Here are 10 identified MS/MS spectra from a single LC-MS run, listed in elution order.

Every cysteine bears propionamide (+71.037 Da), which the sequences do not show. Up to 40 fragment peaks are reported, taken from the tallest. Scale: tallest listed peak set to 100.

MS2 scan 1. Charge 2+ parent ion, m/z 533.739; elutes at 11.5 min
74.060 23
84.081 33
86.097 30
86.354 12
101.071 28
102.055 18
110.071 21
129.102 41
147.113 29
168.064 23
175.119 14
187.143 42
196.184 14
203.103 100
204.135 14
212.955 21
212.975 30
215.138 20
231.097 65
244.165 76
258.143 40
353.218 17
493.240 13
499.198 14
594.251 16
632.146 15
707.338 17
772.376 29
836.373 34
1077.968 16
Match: TEEIM[+15.9949]NEGK
Probability correct: 99%
Runners-up: none found
Matched peaks: 74.06 is a_1+, 84.08 is Imm-K-NH3, 86.10 is Imm-L/I, 102.06 is Imm-E, 129.10 is y_1-H2O+, 147.11 is y_1+, 203.10 is a_2+, 204.14 is y_2+, 231.10 is b_2+, 594.25 is y_5+, 707.34 is y_6+, 772.38 is y_7-CH4SO+, 836.37 is y_7+

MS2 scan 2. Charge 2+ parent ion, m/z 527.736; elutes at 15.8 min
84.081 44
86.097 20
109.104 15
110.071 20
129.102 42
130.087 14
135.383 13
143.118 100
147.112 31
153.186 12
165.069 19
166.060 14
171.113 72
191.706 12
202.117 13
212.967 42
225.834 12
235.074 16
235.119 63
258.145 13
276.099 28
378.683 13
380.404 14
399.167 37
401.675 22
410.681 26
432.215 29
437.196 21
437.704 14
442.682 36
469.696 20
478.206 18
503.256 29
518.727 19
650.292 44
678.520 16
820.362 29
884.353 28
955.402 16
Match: VASM[+15.9949]M[+15.9949]ANNGK
Probability correct: 99%
Runners-up: none found
Matched peaks: 84.08 is Imm-K-NH3, 129.10 is y_1-H2O+, 130.09 is y_1-NH3+, 143.12 is a_2+, 147.11 is y_1+, 171.11 is b_2+, 235.07 is internal SM[+15.9949], 258.15 is b_3+, 399.17 is y_7++, 410.68 is y_8-CH4SO++, 432.22 is y_4+, 442.68 is y_8++, 478.21 is y_9++, 503.26 is y_5+, 518.73 is p-H2O++, 650.29 is y_6+, 820.36 is y_8-CH4SO+, 884.35 is y_8+, 955.40 is y_9+

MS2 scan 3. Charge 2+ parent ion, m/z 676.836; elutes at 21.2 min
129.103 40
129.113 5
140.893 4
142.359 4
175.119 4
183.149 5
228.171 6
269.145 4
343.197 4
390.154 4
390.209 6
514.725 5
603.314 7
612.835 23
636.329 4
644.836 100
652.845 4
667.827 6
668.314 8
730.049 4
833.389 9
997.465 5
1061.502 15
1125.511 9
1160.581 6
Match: KVDLM[+15.9949]M[+15.9949]NVNTR
Probability correct: 99%
Runners-up: none found
Matched peaks: 129.11 is Imm-R, 175.12 is y_1+, 228.17 is b_2+, 343.20 is b_3+, 390.21 is y_3+, 603.31 is b_5+, 644.84 is p-CH4SO++, 667.83 is p-H2O++, 668.31 is p-NH3++, 833.39 is y_7-CH4SO+, 1061.50 is y_9-CH4SO+, 1125.51 is y_9+, 1160.58 is y_10-CH4SO+

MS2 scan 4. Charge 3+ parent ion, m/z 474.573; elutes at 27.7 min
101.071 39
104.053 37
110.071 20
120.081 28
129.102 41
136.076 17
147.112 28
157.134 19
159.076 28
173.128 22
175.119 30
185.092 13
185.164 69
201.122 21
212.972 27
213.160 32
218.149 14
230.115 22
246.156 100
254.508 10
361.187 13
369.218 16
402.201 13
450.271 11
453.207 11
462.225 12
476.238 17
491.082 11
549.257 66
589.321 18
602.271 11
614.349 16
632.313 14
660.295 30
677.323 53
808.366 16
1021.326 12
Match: VLATTQMQSTDAR
Probability correct: 99%
Runners-up: none found
Matched peaks: 101.07 is Imm-Q, 104.05 is Imm-M, 175.12 is y_1+, 185.16 is a_2+, 213.16 is b_2+, 230.12 is internal TQ, 246.16 is y_2+, 361.19 is y_3+, 402.20 is internal ATTQ, 462.23 is y_4+, 549.26 is y_5+, 614.35 is b_6+, 660.30 is y_6-NH3+, 677.32 is y_6+, 808.37 is y_7+

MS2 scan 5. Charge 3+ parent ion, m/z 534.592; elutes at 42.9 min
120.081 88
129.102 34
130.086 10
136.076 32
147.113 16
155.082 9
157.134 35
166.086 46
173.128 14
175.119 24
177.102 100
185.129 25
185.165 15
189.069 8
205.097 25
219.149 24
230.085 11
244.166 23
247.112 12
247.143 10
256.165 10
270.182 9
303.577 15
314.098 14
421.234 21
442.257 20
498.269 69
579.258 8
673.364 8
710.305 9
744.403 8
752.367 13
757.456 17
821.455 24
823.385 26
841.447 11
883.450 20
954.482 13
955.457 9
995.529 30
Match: GFEDSAPGPGEWKPK
Probability correct: 90%
Runners-up: none found
Matched peaks: 120.08 is Imm-F, 129.10 is y_1-H2O+, 130.09 is y_1-NH3+, 147.11 is y_1+, 155.08 is internal PG, 177.10 is a_2+, 205.10 is b_2+, 244.17 is y_2+, 421.23 is y_7++, 498.27 is y_9++, 744.40 is y_6+, 995.53 is y_9+

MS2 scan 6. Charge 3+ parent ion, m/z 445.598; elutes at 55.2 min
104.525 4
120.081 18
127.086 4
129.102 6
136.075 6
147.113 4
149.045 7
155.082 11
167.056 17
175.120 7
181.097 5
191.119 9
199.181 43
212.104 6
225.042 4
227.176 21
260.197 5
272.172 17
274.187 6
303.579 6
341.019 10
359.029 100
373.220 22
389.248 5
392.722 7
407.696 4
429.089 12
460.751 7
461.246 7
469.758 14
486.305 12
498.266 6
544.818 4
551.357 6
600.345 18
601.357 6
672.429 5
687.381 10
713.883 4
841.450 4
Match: LLLGPGPSNLTPR
Probability correct: 99%
Runners-up: none found
Matched peaks: 127.09 is internal GP-CO, 155.08 is internal GP, 175.12 is y_1+, 199.18 is a_2+, 212.10 is internal GPG, 227.18 is b_2+, 272.17 is y_2+, 373.22 is y_3+, 392.72 is y_7++, 460.75 is y_9-H2O++, 461.25 is y_9-NH3++, 469.76 is y_9++, 486.31 is y_4+, 498.27 is y_10++, 551.36 is b_6+, 600.35 is y_5+, 687.38 is y_6+, 841.45 is y_8+

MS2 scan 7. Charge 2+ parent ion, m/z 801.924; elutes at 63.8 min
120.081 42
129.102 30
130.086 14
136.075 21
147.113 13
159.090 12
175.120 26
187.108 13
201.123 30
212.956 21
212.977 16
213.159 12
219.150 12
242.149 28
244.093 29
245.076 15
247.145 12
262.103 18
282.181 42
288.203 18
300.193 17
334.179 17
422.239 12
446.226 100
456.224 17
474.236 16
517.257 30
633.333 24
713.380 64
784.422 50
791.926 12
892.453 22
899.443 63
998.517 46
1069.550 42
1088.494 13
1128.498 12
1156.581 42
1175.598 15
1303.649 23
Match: LSVFSAVDAPVAPSDK
Probability correct: 99%
Runners-up: none found
Matched peaks: 120.08 is Imm-F, 129.10 is y_1-H2O+, 130.09 is y_1-NH3+, 147.11 is y_1+, 187.11 is internal SV, 201.12 is b_2+, 219.15 is internal VF-CO, 247.15 is internal VF, 282.18 is b_3-H2O+, 300.19 is b_3+, 446.23 is y_4+, 517.26 is y_5+, 713.38 is y_7+, 784.42 is y_8+, 899.44 is y_9+, 998.52 is y_10+, 1069.55 is y_11+, 1156.58 is y_12+, 1303.65 is y_13+

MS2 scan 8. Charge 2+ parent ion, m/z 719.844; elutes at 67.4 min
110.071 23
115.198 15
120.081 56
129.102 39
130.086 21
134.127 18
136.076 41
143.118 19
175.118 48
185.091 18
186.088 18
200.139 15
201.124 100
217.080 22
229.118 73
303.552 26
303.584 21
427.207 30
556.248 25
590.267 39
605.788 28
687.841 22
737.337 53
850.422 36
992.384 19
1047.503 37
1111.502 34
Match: DLVNM[+15.9949]LFYHDR
Probability correct: 99%
Runners-up: none found
Matched peaks: 110.07 is Imm-H, 120.08 is Imm-F, 136.08 is Imm-Y, 175.12 is y_1+, 201.12 is a_2+, 229.12 is b_2+, 427.21 is y_3+, 556.25 is y_8++, 590.27 is y_4+, 605.79 is y_9++, 687.84 is p-CH4SO++, 737.34 is y_5+, 850.42 is y_6+, 1047.50 is y_8-CH4SO+, 1111.50 is y_8+

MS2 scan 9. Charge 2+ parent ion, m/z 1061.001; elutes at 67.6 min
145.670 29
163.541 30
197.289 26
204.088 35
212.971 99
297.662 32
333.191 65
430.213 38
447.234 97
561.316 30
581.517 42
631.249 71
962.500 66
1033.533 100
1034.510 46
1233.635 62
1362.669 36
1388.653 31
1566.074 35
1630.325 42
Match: DLNNCQESLATSDVINWK
Probability correct: 90%
Runners-up: none found
Matched peaks: 333.19 is y_2+, 430.21 is y_3-NH3+, 447.23 is y_3+, 631.25 is b_5+, 962.50 is y_8+, 1033.53 is y_9+, 1233.64 is y_11+, 1362.67 is y_12+

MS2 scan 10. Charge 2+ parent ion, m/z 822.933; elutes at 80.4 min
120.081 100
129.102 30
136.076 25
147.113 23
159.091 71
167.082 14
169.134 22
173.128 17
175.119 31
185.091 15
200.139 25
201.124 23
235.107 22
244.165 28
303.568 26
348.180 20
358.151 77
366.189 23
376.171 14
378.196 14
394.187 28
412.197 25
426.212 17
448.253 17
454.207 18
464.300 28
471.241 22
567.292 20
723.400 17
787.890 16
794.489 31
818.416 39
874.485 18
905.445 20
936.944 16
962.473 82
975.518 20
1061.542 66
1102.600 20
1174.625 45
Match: GNWLLVGSPWSGFPK
Probability correct: 99%
Runners-up: none found
Matched peaks: 120.08 is Imm-F, 129.10 is y_1-H2O+, 147.11 is y_1+, 159.09 is Imm-W, 167.08 is internal SP-H2O, 185.09 is internal SP, 244.17 is y_2+, 358.15 is b_3+, 448.25 is y_4+, 454.21 is b_4-NH3+, 471.24 is b_4+, 567.29 is b_5-NH3+, 818.42 is y_7+, 905.45 is y_8+, 962.47 is y_9+, 1061.54 is y_10+, 1174.63 is y_11+

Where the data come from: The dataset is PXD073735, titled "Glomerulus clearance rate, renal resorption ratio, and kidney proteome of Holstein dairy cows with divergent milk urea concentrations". The specimen is from Bos taurus. Conditions of this sample: strain: German Holstein; material: kidney cortex and medulla; medium: total mixed ration, 15% crude protein. Proteins were subjected to digestion with trypsin. Measurements were performed with Q Exactive HF as the instrument.